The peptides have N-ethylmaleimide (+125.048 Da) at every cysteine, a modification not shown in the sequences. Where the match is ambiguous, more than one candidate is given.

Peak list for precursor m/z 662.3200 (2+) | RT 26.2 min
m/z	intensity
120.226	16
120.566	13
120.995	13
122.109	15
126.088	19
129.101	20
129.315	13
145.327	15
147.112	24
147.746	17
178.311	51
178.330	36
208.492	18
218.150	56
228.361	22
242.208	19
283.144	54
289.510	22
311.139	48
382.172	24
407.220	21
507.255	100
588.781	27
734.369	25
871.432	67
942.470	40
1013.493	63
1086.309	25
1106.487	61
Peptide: FYAAHNISSDAK
Confidence in the match: confident
PTMs: none | Calculated monoisotopic mass: 1322.6255 Da | Observed mass: 1322.625 Da | Specificity: one end was not made by the enzyme | Order taken from the database: N6-D10
Peak assignments: 507.255 (y10++) | 871.432 (y8) | 1013.493 (y10) | 1106.487 (b10) | 218.150 (y2) | 283.144 (a2) | 311.139 (b2) | 942.470 (y9) | 588.781 (y11++) | 734.369 (y7) | 382.172 (b3) | 147.112 (y1) | 129.101 (y1-H2O)

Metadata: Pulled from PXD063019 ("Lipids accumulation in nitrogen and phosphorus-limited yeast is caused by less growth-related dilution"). Organisms in this study: Yarrowia lipolytica and Rhodotorula toruloides. Experimental condition: strain: IFO0880; material: cells; method: label-free data-dependent acquisition, Orbitrap Fusion Lumos. Peptides were generated by digestion with trypsin. Fragmentation = HCD.